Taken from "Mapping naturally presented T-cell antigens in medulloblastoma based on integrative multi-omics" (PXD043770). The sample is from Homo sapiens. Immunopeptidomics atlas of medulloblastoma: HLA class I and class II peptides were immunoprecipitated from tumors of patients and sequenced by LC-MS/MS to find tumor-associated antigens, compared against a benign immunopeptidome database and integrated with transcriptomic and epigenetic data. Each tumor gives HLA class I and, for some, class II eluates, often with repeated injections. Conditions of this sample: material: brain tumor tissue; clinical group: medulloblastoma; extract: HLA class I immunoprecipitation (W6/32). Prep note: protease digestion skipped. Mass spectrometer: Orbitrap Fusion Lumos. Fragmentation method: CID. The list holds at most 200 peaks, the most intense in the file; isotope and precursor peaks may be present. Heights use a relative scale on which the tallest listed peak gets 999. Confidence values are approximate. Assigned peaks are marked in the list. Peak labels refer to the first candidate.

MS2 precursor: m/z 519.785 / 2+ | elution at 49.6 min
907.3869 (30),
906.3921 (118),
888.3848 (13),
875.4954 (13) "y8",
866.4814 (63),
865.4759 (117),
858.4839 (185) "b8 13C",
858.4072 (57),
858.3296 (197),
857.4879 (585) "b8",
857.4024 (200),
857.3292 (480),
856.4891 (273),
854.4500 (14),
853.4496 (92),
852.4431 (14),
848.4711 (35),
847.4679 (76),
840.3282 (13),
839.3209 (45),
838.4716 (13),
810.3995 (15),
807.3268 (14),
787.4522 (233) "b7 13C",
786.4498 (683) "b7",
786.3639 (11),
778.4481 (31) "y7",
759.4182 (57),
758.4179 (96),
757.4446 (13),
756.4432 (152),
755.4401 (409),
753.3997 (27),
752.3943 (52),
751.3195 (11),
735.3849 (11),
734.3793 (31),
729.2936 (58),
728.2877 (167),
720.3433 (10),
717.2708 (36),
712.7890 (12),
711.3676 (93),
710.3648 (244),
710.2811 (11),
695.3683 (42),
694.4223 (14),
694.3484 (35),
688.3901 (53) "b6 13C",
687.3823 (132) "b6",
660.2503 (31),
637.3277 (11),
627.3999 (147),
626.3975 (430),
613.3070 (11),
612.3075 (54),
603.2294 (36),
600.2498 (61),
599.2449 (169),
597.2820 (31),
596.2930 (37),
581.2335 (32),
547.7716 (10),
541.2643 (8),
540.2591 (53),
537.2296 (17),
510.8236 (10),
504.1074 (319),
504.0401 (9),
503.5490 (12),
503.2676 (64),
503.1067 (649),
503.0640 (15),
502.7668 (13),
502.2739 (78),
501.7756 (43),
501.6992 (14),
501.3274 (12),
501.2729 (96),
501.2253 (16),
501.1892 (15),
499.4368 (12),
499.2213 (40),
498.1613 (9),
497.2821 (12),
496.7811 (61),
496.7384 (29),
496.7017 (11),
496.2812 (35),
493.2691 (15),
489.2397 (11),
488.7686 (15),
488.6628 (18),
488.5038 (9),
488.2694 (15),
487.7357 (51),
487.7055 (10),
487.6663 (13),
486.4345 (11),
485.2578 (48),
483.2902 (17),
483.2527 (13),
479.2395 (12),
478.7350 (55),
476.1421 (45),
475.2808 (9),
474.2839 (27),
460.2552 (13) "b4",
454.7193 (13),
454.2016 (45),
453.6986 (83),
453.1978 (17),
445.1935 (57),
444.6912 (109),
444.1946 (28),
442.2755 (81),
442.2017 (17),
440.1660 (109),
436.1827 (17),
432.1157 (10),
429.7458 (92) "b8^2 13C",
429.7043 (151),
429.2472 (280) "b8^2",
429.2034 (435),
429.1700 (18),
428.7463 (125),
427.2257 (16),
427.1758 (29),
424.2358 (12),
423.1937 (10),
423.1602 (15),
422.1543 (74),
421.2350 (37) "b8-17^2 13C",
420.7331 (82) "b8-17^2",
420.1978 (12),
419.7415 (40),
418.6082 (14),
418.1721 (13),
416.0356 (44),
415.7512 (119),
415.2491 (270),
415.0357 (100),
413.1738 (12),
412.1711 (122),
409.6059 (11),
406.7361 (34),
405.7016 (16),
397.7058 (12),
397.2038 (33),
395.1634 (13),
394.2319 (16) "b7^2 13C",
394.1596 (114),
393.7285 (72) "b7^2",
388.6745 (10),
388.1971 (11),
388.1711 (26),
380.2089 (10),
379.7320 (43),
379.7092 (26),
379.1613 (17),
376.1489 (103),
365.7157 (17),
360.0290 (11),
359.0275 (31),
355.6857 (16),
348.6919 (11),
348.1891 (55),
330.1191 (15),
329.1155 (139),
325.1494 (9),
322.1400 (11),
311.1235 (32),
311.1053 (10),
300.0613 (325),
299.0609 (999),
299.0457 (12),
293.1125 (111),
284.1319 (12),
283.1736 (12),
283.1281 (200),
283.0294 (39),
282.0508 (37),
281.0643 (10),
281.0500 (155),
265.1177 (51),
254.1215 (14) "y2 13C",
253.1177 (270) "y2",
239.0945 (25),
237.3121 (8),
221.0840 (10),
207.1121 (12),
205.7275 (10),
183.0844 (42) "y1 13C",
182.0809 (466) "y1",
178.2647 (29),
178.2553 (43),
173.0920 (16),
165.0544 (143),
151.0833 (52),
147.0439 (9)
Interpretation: YPKANIVAY (confidence 95%)
Molecular formula: C50H75N11O13
Monoisotopic mass: 1037.5546 Da
Cleavages seen: 6 of 8
From protein: SUMO-activating enzyme subunit 2 (UBA2, Q9UBT2)
Position in protein: 84-92
Apparently also in the isolation window: TAIRALETY [z=2] - 173.0920 is b2; 283.1281 is y2; 412.1711 is y3; 442.2755 is b4; 596.2930 is y5; 626.3975 is b6; 752.3943 is y6; 755.4401 is b7; 856.4891 is b8; 865.4759 is y7